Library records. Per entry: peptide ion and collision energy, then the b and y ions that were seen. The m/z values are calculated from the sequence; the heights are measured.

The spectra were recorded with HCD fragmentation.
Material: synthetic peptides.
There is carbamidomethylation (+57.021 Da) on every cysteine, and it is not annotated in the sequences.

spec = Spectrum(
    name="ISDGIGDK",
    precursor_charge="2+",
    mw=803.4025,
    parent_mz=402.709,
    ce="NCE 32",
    msms=[
    (147.113,242,"y1"),
    (201.123,233,"b2"),
    (262.140,191,"y2"),
    (319.161,511,"y3"),
    (373.172,20,"b4"),
    (432.245,65,"y4"),
    (489.267,435,"y5"),
    (604.294,314,"y6"),
    (691.326,999,"y7")
]
)

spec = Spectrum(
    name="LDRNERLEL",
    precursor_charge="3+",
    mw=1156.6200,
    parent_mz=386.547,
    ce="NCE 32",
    msms=[
    (132.102,271,"y1"),
    (229.118,18,"b2"),
    (261.145,19,"y2"),
    (385.219,26,"b3"),
    (392.707,750,"b6^2"),
    (449.249,107,"b7^2"),
    (465.262,319,"y7^2"),
    (499.262,27,"b4"),
    (513.770,551,"b8^2"),
    (522.775,999,"y8^2"),
    (530.330,68,"y4"),
    (628.305,61,"b5"),
    (659.372,34,"y5"),
    (773.415,77,"y6")
]
)

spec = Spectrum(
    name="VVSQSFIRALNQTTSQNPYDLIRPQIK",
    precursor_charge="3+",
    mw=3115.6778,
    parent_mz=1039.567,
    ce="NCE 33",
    msms=[
    (147.113,127,"y1"),
    (199.144,343,"b2"),
    (286.176,90,"b3"),
    (434.292,70,"y7^2"),
    (485.308,265,"y4"),
    (621.864,332,"y10^2"),
    (641.409,270,"y5"),
    (672.375,53,"b12^2"),
    (678.885,56,"y11^2"),
    (754.493,145,"y6"),
    (867.577,489,"y7"),
    (917.520,75,"b8"),
    (982.604,379,"y8"),
    (988.557,69,"b9"),
    (1101.641,240,"b10"),
    (1145.668,240,"y9"),
    (1215.684,106,"b11"),
    (1242.720,999,"y10"),
    (1316.696,92,"b23^2"),
    (1343.743,151,"b12"),
    (1356.763,332,"y11"),
    (1444.791,65,"b13"),
    (1459.778,106,"y25^2"),
    (1484.822,60,"y12"),
    (1545.838,77,"b14"),
    (1571.854,110,"y13"),
    (1672.902,53,"y14"),
    (1874.972,59,"b17")
]
)

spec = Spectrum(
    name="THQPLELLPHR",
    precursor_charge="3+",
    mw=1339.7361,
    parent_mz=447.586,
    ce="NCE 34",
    msms=[
    (175.119,658,"y1"),
    (205.119,134,"y3^2"),
    (239.114,261,"b2"),
    (289.158,43,"b5^2"),
    (312.178,257,"y2"),
    (367.172,357,"b3"),
    (409.231,999,"y3"),
    (464.225,72,"b4"),
    (522.315,133,"y4"),
    (577.309,123,"b5"),
    (635.399,116,"y5"),
    (706.352,289,"b6"),
    (764.441,105,"y6"),
    (819.436,99,"b7")
]
)

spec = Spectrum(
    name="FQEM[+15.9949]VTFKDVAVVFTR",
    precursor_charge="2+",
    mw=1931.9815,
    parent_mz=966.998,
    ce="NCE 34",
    msms=[
    (175.119,212,"y1"),
    (276.134,456,"b2"),
    (276.167,74,"y2"),
    (405.177,294,"b3"),
    (423.235,165,"y3"),
    (522.303,187,"y4"),
    (552.212,102,"b4"),
    (591.338,59,"y10^2"),
    (621.372,83,"y5"),
    (691.396,60,"y12^2"),
    (692.409,198,"y6"),
    (764.913,112,"y13^2"),
    (791.477,353,"y7"),
    (829.435,161,"y14^2"),
    (906.504,528,"y8"),
    (1034.599,489,"y9"),
    (1181.668,556,"y10"),
    (1282.715,999,"y11"),
    (1381.784,324,"y12"),
    (1528.819,63,"y13")
]
)

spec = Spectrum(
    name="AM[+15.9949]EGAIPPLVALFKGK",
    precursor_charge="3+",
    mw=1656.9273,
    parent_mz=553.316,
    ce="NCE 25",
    msms=[
    (147.113,131,"y1"),
    (219.080,317,"b2"),
    (348.122,108,"b3"),
    (476.181,103,"b5"),
    (535.342,999,"y10^2"),
    (589.265,169,"b6"),
    (591.884,166,"y11^2"),
    (592.382,104,"y5"),
    (655.913,230,"y13^2"),
    (663.419,214,"y6"),
    (720.435,540,"y14^2"),
    (756.418,98,"b15^2"),
    (762.487,159,"y7"),
    (972.624,91,"y9"),
    (1069.677,316,"y10")
]
)

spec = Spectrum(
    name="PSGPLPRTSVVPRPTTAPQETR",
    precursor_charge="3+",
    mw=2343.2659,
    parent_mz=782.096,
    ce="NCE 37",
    msms=[
    (175.119,467,"y1"),
    (185.092,89,"b2"),
    (242.114,192,"b3"),
    (276.167,999,"y2"),
    (452.250,59,"b5"),
    (500.757,87,"y9^2"),
    (627.333,121,"y11^2"),
    (630.321,219,"y5"),
    (672.891,209,"b13^2"),
    (701.358,151,"y6"),
    (769.918,146,"y14^2"),
    (820.442,204,"y15^2"),
    (822.465,144,"b16^2"),
    (857.984,274,"b17^2"),
    (893.484,72,"b9"),
    (903.453,66,"y8"),
    (970.539,141,"b19^2"),
    (992.552,232,"b10"),
    (1000.506,814,"y9"),
    (1035.061,449,"b20^2"),
    (1085.584,94,"b21^2"),
    (1091.621,262,"b11")
]
)

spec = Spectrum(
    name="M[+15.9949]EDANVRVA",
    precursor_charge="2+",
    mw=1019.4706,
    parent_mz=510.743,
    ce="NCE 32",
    msms=[
    (189.123,54,"y2"),
    (277.085,210,"b2"),
    (315.190,5,"y6^2"),
    (345.224,279,"y3"),
    (392.112,175,"b3"),
    (416.685,93,"b7^2"),
    (444.293,249,"y4"),
    (463.149,49,"b4"),
    (466.219,35,"b8^2"),
    (558.336,404,"y5"),
    (577.192,26,"b5"),
    (629.373,600,"y6"),
    (676.261,15,"b6"),
    (744.400,999,"y7"),
    (832.362,29,"b7"),
    (873.442,267,"y8")
]
)

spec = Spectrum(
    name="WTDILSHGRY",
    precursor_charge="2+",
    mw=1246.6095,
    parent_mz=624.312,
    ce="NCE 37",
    msms=[
    (182.081,55,"y1"),
    (288.134,152,"b2"),
    (310.151,80,"y5^2"),
    (338.182,87,"y2"),
    (366.693,65,"y6^2"),
    (395.204,313,"y3"),
    (403.161,314,"b3"),
    (423.235,39,"y7^2"),
    (455.725,10,"b8^2"),
    (516.245,65,"b4"),
    (531.272,47,"y9^2"),
    (532.263,364,"y4"),
    (619.295,999,"y5"),
    (716.361,18,"b6"),
    (732.379,866,"y6"),
    (845.463,489,"y7"),
    (910.442,45,"b8"),
    (960.490,642,"y8"),
    (1061.537,405,"y9")
]
)

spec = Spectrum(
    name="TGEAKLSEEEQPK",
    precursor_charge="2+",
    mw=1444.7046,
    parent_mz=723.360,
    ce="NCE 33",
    msms=[
    (147.113,170,"y1"),
    (159.076,209,"b2"),
    (244.166,999,"y2"),
    (288.119,501,"b3"),
    (359.156,316,"b4"),
    (372.224,67,"y3"),
    (487.251,148,"b5"),
    (501.267,126,"y4"),
    (544.285,128,"y9^2"),
    (579.804,357,"y10^2"),
    (600.335,294,"b6"),
    (630.309,238,"y5"),
    (672.836,117,"y12^2"),
    (687.367,106,"b7"),
    (759.352,215,"y6"),
    (816.410,63,"b8"),
    (846.384,613,"y7"),
    (945.452,124,"b9"),
    (959.468,680,"y8"),
    (1074.495,119,"b10"),
    (1087.563,230,"y9"),
    (1158.600,106,"y10"),
    (1202.554,199,"b11")
]
)

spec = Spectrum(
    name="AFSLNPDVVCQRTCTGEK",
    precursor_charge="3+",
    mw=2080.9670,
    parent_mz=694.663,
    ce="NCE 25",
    msms=[
    (147.113,9,"y1"),
    (219.113,114,"b2"),
    (306.145,81,"b3"),
    (419.229,22,"b4"),
    (533.272,30,"b5"),
    (594.255,9,"y5"),
    (619.784,34,"y10^2"),
    (669.319,52,"y11^2"),
    (694.343,258,"b12^2"),
    (726.832,11,"y12^2"),
    (775.359,999,"y13^2"),
    (832.380,453,"y14^2"),
    (888.922,132,"y15^2"),
    (932.438,534,"y16^2"),
    (1005.972,10,"y17^2")
]
)

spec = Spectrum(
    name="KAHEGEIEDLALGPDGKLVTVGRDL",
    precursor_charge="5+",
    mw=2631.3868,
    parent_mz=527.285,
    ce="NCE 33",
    msms=[
    (132.102,14,"y1"),
    (200.139,13,"b2"),
    (247.129,11,"y2"),
    (262.135,4,"b5^2"),
    (280.164,28,"y5^2"),
    (326.656,17,"b6^2"),
    (330.687,21,"y6^2"),
    (337.198,31,"b3"),
    (383.198,91,"b7^2"),
    (398.531,5,"b11^3"),
    (403.230,17,"y3"),
    (423.910,241,"y12^3"),
    (442.917,15,"y13^3"),
    (447.719,104,"b8^2"),
    (455.233,98,"b13^3"),
    (460.251,338,"y4"),
    (466.241,24,"b4"),
    (480.612,5,"y14^3"),
    (500.811,12,"y9^2"),
    (505.233,999,"b9^2"),
    (523.262,11,"b5"),
    (529.322,99,"y10^2"),
    (559.320,207,"y5"),
    (561.775,484,"b10^2"),
    (586.835,98,"y11^2"),
    (597.293,445,"b11^2"),
    (635.362,289,"y12^2"),
    (652.305,62,"b6"),
    (653.836,18,"b12^2"),
    (660.367,379,"y6"),
    (663.872,551,"y13^2"),
    (682.346,11,"b13^2"),
    (720.414,168,"y14^2"),
    (755.933,24,"y15^2"),
    (759.436,217,"y7"),
    (765.389,49,"b7"),
    (872.520,178,"y8"),
    (880.944,8,"b17^2"),
    (894.432,25,"b8"),
    (937.486,14,"b18^2"),
    (1000.615,13,"y9"),
    (1009.458,158,"b9"),
    (1057.636,24,"y10"),
    (1122.543,23,"b10"),
    (1172.663,16,"y11"),
    (1193.580,18,"b11")
]
)

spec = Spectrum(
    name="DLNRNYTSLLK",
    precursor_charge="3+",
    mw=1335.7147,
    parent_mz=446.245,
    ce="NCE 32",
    msms=[
    (147.113,999,"y1"),
    (229.118,356,"b2"),
    (260.197,590,"y2"),
    (373.281,154,"y3"),
    (460.313,628,"y4"),
    (497.788,194,"y8^2"),
    (499.262,190,"b4"),
    (554.809,711,"y9^2"),
    (561.361,398,"y5"),
    (613.305,445,"b5"),
    (776.369,115,"b6"),
    (838.467,81,"y7")
]
)